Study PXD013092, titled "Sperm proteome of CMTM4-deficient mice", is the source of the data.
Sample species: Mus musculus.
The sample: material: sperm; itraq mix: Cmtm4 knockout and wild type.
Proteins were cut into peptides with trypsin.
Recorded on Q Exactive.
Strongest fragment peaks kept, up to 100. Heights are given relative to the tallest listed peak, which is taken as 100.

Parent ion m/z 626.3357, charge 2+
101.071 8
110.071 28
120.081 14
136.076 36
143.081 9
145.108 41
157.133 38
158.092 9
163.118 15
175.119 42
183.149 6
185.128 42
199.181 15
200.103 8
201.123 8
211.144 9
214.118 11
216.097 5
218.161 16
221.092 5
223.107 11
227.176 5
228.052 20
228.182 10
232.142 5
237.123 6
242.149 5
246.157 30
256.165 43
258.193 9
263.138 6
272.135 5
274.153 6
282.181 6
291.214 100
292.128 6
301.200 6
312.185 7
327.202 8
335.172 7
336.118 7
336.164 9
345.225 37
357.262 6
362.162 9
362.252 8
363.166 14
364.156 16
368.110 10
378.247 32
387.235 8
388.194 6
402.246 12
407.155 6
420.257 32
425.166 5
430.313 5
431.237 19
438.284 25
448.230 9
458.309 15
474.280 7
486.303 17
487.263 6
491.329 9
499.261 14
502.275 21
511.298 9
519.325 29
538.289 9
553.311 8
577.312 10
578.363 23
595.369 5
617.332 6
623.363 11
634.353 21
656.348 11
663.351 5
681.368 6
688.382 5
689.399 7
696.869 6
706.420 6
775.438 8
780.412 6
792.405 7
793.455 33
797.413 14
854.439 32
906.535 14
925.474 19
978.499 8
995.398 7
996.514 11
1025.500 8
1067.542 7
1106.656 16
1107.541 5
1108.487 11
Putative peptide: ALAAAGYDVEK(itraq4)
ID confidence: confident
Could also be: n/a
Chemical formula: C53[13C]3H90N13[15N]O18
Calculated mass: 1250.6629 Da
Intensity explained: 39%
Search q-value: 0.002
What each peak is: 136.076 -> imm. Y, 145.108 -> cleaved tag, 157.133 -> a2, 185.128 -> b2, 200.103 -> internal AAG, 214.118 -> internal AAA, 256.165 -> b3, 291.214 -> y1, 292.128 -> internal AGY, 327.202 -> b4, 336.118 -> internal GYD, 363.166 -> internal AAGY, 402.246 -> y2-H2O, 407.155 -> internal AGYD, 420.257 -> y2, 519.325 -> y3, 617.332 -> precursor-H2O++, 634.353 -> y4, 797.413 -> y5, 854.439 -> y6, 925.474 -> y7, 978.499 -> y8-H2O, 996.514 -> y8, 1067.542 -> y9